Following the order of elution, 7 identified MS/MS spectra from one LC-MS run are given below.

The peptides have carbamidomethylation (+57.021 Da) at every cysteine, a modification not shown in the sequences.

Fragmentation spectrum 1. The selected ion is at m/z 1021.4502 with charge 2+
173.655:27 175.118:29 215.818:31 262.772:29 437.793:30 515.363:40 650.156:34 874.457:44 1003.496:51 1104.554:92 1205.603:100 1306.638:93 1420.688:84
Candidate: GSTESCNTTTEDEDLKVR
Est. probability: 0.90
Not ruled out: none found
Monoisotopic mass: 2040.8906 Da
Order taken from the database: G1-C6, D12-D14, L15-V17
Assigned peaks: 175.118 (y1), 515.363 (y4), 874.457 (y7), 1003.496 (y8), 1104.554 (y9), 1205.603 (y10), 1306.638 (y11), 1420.688 (y12)

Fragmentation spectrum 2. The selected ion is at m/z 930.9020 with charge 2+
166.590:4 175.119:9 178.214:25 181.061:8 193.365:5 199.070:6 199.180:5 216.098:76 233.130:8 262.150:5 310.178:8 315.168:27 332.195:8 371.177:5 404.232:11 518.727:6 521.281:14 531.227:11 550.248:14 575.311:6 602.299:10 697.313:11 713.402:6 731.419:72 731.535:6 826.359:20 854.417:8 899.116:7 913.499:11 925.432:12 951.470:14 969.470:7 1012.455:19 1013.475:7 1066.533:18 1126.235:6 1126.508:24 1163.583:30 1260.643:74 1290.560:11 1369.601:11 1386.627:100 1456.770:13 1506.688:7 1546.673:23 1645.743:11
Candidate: SQVCPYNSVEFQCSR
Est. probability: 0.99
Not ruled out: none found
Monoisotopic mass: 1859.7931 Da
Order taken from the database: S1-Q2, P5-Y6, Q12-C13
Assigned peaks: 175.119 (y1), 262.150 (y2), 550.248 (y4), 697.313 (y5), 826.359 (y6), 925.432 (y7), 1012.455 (y8), 1126.508 (y9), 1386.627 (y11), 1546.673 (y12), 1645.743 (y13), 216.098 (b2), 315.168 (b3), 1369.601 (y11-NH3), 199.070 (b2-NH3)
Probably mixed in: VKQDMPPPGGYGPIDYK (2+), giving 310.178 (y2), 602.299 (b5), 969.470 (y9), 1066.533 (y10), 1163.583 (y11)

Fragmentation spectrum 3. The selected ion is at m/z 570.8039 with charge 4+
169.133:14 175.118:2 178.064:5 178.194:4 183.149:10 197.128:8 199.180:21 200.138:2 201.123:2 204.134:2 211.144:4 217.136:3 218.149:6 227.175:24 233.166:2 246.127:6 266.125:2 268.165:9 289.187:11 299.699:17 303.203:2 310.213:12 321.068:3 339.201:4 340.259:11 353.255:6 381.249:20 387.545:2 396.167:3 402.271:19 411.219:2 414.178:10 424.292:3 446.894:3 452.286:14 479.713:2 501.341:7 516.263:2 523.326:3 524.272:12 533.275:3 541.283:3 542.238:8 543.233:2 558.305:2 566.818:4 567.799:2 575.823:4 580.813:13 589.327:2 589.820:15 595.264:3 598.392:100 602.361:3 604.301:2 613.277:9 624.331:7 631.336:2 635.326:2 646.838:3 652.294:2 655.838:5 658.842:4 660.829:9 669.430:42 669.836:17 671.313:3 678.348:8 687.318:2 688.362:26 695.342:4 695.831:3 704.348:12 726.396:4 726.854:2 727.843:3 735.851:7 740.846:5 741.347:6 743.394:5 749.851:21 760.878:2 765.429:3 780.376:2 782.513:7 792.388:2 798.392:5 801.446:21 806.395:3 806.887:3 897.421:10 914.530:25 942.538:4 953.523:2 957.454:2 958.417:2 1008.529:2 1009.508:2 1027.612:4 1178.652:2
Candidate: EFHQAGKPIGLCCIAPVLAAK
Est. probability: 0.99
Not ruled out: none found
Monoisotopic mass: 2279.1919 Da
Order taken from the database: E1-H3, G6-K7, P8-I9, A20-K21
Assigned peaks: 218.149 (y2), 289.187 (y3), 402.271 (y4), 501.341 (y5), 598.392 (y6), 299.699 (y6++), 669.430 (y7), 782.513 (y8), 942.538 (y9), 414.178 (b3), 542.238 (b4), 613.277 (b5), 798.392 (b7), 1008.529 (b9), 533.275 (b10++), 589.820 (b11++), 669.836 (b12++), 446.894 (b12+++), 749.851 (b13++), 806.395 (b14++), 688.362 (b19+++), 200.138 (y2-H2O), 201.123 (y2-NH3), 396.167 (b3-H2O), 595.264 (b5-H2O), 780.376 (b7-H2O), 524.272 (b10-H2O++), 580.813 (b11-H2O++), 660.829 (b12-H2O++), 740.846 (b13-H2O++), 741.347 (b13-NH3++), 169.133 (internal PV-CO), 183.149 (internal PI-CO), 197.128 (internal PV), 211.144 (internal PI), 266.125 (internal HQ), 268.165 (internal PIG), 310.213 (internal PVL), 321.068 (internal CC), 381.249 (internal PIGL), 452.286 (internal PVLAA), 541.283 (internal PIGLC)
Probably mixed in: ILLLGEAQVGK (2+), giving 204.134 (y2), 227.175 (b2), 303.203 (y3), 340.259 (b3), 801.446 (y8), 914.530 (y9), 1027.612 (y10)

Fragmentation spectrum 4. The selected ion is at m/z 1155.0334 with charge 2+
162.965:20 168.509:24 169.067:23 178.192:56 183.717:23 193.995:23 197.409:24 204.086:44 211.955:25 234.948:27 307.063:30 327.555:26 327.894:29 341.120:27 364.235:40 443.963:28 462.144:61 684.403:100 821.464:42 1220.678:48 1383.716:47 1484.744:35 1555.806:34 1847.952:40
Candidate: DWCYEATYSQLAHPIQQAK
Est. probability: 0.90
Not ruled out: none found
Monoisotopic mass: 2308.0583 Da
Order taken from the database: D1-C3, Y4-E5, A6-T7, S9-A12, P14-K19
Assigned peaks: 684.403 (y6), 821.464 (y7), 1220.678 (y11), 1383.716 (y12), 1555.806 (y14), 1847.952 (y16), 462.144 (b3)

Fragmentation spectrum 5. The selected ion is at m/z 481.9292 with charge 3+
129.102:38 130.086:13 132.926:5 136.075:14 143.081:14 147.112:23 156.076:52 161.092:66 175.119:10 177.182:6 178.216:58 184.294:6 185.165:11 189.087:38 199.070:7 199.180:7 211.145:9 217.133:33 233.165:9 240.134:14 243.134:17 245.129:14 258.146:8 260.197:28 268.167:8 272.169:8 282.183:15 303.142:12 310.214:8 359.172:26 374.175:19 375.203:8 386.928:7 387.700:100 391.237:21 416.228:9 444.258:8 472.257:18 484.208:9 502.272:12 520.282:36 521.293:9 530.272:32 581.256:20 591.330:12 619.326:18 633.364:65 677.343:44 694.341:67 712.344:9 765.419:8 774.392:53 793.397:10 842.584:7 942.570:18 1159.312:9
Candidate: EDEKPLVLEMLK
Est. probability: 0.99
Not ruled out: none found
Monoisotopic mass: 1442.7691 Da
Order taken from the database: E1-K4, P5-L6
Assigned peaks: 147.112 (y1), 260.197 (y2), 391.237 (y3), 520.282 (y4), 633.364 (y5), 942.570 (y8), 712.344 (b6), 129.102 (y1-H2O), 130.086 (y1-NH3), 502.272 (y4-H2O), 484.208 (b4-H2O), 581.256 (b5-H2O), 694.341 (b6-H2O), 310.214 (internal PLV), 374.175 (internal LEM)

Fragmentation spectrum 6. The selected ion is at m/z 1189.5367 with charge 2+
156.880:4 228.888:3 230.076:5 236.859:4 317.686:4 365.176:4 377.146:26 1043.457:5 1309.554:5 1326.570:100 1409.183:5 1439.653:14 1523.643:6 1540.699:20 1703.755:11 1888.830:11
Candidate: NDFIGQYTLPWTCMQQGYR
Est. probability: 0.90
Not ruled out: none found
Monoisotopic mass: 2377.0620 Da
Order taken from the database: N1-D2, G5-Q6, P10-R19
Assigned peaks: 1326.570 (y10), 1439.653 (y11), 1540.699 (y12), 1703.755 (y13), 1888.830 (y15), 230.076 (b2), 377.146 (b3), 1309.554 (y10-NH3)

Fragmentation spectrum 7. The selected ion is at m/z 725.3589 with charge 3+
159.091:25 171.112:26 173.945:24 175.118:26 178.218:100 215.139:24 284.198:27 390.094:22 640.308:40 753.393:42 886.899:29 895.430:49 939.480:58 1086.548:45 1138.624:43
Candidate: GILTPSDEFQFWIEQAHR
Est. probability: 0.90
Not ruled out: none found
Monoisotopic mass: 2173.0593 Da
Order taken from the database: G1-I2, P5-Q10, E14-H17
Assigned peaks: 175.118 (y1), 640.308 (y5), 753.393 (y6), 939.480 (y7), 1086.548 (y8), 895.430 (y14++), 171.112 (b2), 284.198 (b3), 886.899 (y14-NH3++), 215.139 (internal LT), 159.091 (Imm-W)

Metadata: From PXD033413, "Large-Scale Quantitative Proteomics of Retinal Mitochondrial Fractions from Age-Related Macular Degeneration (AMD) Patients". Material from Homo sapiens was analysed. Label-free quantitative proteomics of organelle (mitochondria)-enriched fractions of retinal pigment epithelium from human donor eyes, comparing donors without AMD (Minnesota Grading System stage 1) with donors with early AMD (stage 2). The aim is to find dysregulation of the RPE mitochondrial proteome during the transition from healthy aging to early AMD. RPE pellets freeze/thawed, differential centrifugation to organelle-enriched fraction; surfactant cocktail extraction, precipitation, on-pellet tryptic digestion; nano-LC (65 cm C18, 180 min) Orbitrap Fusion Lumos DDA, HCD, 240k MS1 (IonStar label-free). The sample: material: retinal pigment epithelium, organelle-enriched fraction; clinical group: early AMD (Minnesota Grading System stage 2). The proteins were cleaved with trypsin. MS instrument: Orbitrap Fusion Lumos.